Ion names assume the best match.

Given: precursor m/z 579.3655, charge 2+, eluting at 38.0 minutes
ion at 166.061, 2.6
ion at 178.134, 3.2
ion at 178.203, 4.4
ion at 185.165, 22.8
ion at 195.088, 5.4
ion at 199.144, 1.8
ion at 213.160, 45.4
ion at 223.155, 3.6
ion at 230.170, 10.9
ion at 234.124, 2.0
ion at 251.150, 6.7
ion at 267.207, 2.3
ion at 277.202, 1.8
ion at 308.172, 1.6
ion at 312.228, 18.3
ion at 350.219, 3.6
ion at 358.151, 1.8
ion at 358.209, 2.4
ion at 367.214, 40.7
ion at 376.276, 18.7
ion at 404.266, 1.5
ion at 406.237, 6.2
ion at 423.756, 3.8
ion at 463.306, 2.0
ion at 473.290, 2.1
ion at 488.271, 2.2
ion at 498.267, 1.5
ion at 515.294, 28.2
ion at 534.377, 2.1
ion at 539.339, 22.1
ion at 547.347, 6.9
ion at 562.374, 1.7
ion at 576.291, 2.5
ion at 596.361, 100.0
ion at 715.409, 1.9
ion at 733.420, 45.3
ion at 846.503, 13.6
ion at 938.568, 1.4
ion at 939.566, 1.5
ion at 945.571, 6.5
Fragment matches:
a2	185.165
int HG	195.088
int VV	199.144
b2	213.160
int LH-28	223.155
intact tag	230.170
int LH	251.150
int LHG	308.172
b3	312.228
int VLH	350.219
int HGY	358.151
y4(2+)	367.214
y1	376.276
y5(2+)	423.756
y6(2+)	473.290
a5	534.377
y2	539.339
b5	562.374
y3	596.361
y4-18	715.409
y4	733.420
y5	846.503
y6	945.571
Best candidate: IVVLHGYK[TMT6plex]
Assignment confidence: high
Molecular formula: C53[13C]4H93N12[15N]O12
Mass error: -0.6 ppm
Matched intensity: 84%
Backbone bonds with an ion: 6 of 7
Measured neutral mass: 1156.716 Da
Residues the ladder does not order: I1-V2

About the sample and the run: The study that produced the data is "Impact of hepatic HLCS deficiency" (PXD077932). The specimen is from Mus musculus. Sample conditions: run type: fraction series; material: liver; genotype: Hlcs floxed; time: 24 h fasted; tmt mix: eGFP-injected control and iCre-injected Hlcs liver knockout; fraction: 8. Proteins were subjected to digestion with trypsin. The instrument was Orbitrap Fusion Lumos, and the fragmentation method was HCD.